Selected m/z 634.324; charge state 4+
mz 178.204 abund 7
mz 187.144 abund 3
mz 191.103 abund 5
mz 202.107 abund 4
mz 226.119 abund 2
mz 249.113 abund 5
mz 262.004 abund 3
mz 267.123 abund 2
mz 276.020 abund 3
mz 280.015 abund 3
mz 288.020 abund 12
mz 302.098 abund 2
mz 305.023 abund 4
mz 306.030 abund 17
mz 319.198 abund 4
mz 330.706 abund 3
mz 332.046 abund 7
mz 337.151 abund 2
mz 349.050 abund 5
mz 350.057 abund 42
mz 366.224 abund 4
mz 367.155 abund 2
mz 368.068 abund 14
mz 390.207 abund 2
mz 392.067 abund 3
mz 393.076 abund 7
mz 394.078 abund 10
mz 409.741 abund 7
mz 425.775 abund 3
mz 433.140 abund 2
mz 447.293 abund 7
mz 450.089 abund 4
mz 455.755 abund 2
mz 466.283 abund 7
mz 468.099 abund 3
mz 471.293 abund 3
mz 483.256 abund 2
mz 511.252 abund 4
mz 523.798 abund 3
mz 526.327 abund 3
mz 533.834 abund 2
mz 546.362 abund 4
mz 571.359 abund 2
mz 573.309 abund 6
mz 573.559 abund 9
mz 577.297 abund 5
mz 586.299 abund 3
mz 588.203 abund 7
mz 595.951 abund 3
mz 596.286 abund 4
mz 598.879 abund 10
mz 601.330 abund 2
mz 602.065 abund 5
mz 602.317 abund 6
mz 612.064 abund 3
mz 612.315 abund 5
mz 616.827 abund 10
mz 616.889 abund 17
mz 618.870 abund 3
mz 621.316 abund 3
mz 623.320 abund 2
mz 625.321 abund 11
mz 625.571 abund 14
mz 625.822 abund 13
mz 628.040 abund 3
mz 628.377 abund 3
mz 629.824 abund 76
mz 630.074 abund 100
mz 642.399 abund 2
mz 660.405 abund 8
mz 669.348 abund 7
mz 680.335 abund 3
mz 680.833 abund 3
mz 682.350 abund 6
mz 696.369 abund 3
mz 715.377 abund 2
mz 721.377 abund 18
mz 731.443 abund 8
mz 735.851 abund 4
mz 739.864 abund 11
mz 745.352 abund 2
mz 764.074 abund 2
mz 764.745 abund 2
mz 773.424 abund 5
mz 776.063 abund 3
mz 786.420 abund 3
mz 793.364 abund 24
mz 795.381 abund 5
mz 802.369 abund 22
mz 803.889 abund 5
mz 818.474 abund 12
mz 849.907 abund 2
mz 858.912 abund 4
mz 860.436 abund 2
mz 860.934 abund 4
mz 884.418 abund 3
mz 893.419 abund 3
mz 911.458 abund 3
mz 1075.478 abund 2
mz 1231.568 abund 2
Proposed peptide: EDKGVGKTLQDMGEDLSANVKKTA (prob. 99%)
Chemical formula: C105H180N30O40S | Monoisotopic mass: 2533.2694 Da | Share of listed intensity explained: 58% | Cleavages seen: 19 of 23 | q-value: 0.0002 | Order not fixed by the main ion series: G4-V5, G6-T8, T23-A24
Assignments:
191.103 → y2
302.098 → int(GED)
319.198 → y3
330.706 → y6²⁺
366.224 → y7²⁺
409.741 → y8²⁺
433.140 → int(DMGE)
447.293 → y4
455.755 → b9-H2O²⁺
466.283 → y9²⁺
471.293 → int(KTLQ)
511.252 → b5-H2O
523.798 → y10²⁺
546.362 → y5
573.309 → y22⁴⁺
573.559 → y22⁴⁺ isotope
577.297 → b11-H2O²⁺
586.299 → b11²⁺
602.065 → y23⁴⁺
602.317 → y23⁴⁺ isotope
616.827 → y12²⁺
629.824 → p-H2O⁴⁺
630.074 → p-NH3⁴⁺
642.399 → y6-H2O
660.405 → y6
669.348 → y19³⁺
680.335 → b13²⁺
680.833 → b13²⁺ isotope
682.350 → y13²⁺
696.369 → b7-H2O
721.377 → y21³⁺
731.443 → y7
735.851 → b14-H2O²⁺
739.864 → y14²⁺
764.074 → y22³⁺
793.364 → b15-H2O²⁺
795.381 → y15-NH3²⁺
802.369 → b15²⁺
803.889 → y15²⁺
818.474 → y8
849.907 → b16-H2O²⁺
858.912 → b16²⁺
860.436 → y16²⁺
860.934 → y16²⁺ isotope
893.419 → b17-H2O²⁺

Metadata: The sample derives from Physcomitrium patens. Sample conditions: material: gametophore; extract: endogenous peptides. Undigested sample; no protease applied. For these measurements the instrument was Q Exactive HF and fragmentation was done by HCD.